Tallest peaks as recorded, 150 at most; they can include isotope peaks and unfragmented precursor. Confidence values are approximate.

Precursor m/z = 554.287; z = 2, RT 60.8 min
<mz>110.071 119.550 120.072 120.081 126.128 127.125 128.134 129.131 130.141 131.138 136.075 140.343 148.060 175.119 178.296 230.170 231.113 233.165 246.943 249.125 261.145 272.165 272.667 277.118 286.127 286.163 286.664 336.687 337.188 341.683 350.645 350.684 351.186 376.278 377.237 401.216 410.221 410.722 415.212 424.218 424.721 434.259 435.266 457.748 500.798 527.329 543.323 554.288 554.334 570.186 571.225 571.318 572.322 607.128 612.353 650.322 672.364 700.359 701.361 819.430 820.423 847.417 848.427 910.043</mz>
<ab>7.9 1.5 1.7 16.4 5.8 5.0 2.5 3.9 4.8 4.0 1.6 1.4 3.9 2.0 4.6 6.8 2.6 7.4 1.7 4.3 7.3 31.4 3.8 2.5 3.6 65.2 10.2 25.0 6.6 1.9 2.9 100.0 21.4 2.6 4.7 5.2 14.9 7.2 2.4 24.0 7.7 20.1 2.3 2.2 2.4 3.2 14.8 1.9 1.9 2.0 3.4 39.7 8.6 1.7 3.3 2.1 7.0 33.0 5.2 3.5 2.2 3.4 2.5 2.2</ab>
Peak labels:
* 110.07 = Imm-H
* 120.08 = Imm-F
* 126.13 = reporter ion
* 127.13 = reporter ion
* 128.13 = reporter ion
* 129.13 = reporter ion
* 130.14 = reporter ion
* 131.14 = reporter ion
* 148.06 = y1
* 230.17 = whole tag
* 249.13 = int EF-CO
* 261.15 = y2
* 277.12 = int EF
* 350.68 = b4 2+
* 351.19 = b4 2+ iso1
* 377.24 = b1
* 415.21 = b5-H2O 2+
* 424.22 = b5 2+
* 424.72 = b5 2+ iso1
* 434.26 = b2
* 435.27 = b2 iso1
* 543.32 = a3
* 554.29 = precursor 2+
* 571.32 = b3
* 572.32 = b3 iso1
* 672.36 = a4
* 700.36 = b4
* 701.36 = b4 iso1
Interpretation: (tmt)-FGHEFLE
Reliability: 0.98
Mods: a TMT 6/10/11-plex tag on the N-terminus
Molecular formula: C50[13C]4H75N10[15N]O14
Intensity explained: 60%
Backbone bonds with an ion: 6 of 6
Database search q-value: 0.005
Precursor neutral mass: 1106.559 Da
Peptide ends: one end was not made by the enzyme
Stretches of unproven order: none

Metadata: Species listed for the study: Homo sapiens and Mus musculus. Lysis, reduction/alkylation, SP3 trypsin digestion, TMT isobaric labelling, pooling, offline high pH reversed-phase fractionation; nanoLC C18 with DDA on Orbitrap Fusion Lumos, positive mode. Sample conditions: method: TMT isobaric labelling, high pH reversed-phase fractionation, nanoLC-MS/MS DDA; fraction: fraction 10. The peptides come from proteins digested with trypsin. The method of fragmentation was HCD.